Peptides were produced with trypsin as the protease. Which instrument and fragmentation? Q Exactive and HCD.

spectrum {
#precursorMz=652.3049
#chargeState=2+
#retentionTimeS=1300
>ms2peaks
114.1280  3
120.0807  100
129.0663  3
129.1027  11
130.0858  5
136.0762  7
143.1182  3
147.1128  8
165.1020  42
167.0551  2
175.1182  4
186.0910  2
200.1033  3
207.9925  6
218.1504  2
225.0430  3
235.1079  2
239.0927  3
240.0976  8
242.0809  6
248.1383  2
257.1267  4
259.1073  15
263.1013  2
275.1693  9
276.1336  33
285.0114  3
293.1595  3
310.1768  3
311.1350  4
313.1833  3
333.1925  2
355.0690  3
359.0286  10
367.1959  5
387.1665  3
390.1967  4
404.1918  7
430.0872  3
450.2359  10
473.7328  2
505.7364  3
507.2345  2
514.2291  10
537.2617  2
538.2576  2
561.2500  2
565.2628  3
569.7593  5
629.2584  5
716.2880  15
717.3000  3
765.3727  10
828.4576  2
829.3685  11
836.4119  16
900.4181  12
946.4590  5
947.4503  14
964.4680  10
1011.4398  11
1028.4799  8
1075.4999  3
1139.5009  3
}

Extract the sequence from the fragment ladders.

Taking the precursor at m/z 652.3049 with its charge of 2+, we get a neutral mass of 1302.595 Da.

y series read C-terminus first; origin at water plus a proton (19.018):
y1 147.1128: +128.0950 = K
y2 310.1768: +163.0640 = Y
y3 367.1959: +57.0191 = G
y4 514.2291: +147.0332 = M(+15.99)
y5 629.2584: +115.0293 = D
y6 716.2880: +87.0296 = S
y7 829.3685: +113.0805 = L/I
y8 900.4181: +71.0496 = A
y9 1028.4799: +128.0618 = Q
Delta mass, final y ion to intact peptide (MH+): 275.12 = a gap consistent with F + Q, or K + M(+15.99)

We read the b series from the N-terminus, starting from a proton (1.007):
b2 276.1336: +275.1263 = a gap consistent with F + Q, or K + M(+15.99)
b3 404.1918: +128.0582 = Q

These singly charged ions give only part of the sequence: [gap 275.1263]QALSDM(+15.99)GYK. Mass does not tell L from I, so L stands for either.

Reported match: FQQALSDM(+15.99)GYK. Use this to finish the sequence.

275.1263 = FQ (calculated 275.127)
Its calculated mass is 1302.591 Da, and the precursor gives 1302.595.

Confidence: almost certain
Fragment ions: imm(F) = 120.0807; y1-H2O = 129.1027; y1-NH3 = 130.0858; imm(Y) = 136.0762; y1 = 147.1128; int(QA) = 200.1033; a2 = 248.1383; b2-NH3 = 259.1073; b2 = 276.1336; y2 = 310.1768; y3 = 367.1959; b3-NH3 = 387.1665; b3 = 404.1918; y4-CH4SO = 450.2359; y9-H2O^2 = 505.7364; y4 = 514.2291; y5-CH4SO = 565.2628; y10-H2O^2 = 569.7593; y5 = 629.2584; y6 = 716.2880; y7-CH4SO = 765.3727; y7 = 829.3685; y8-CH4SO = 836.4119; y8 = 900.4181; y9-CH4SO = 964.4680; y9-NH3 = 1011.4398; y9 = 1028.4799; b10-H2O = 1139.5009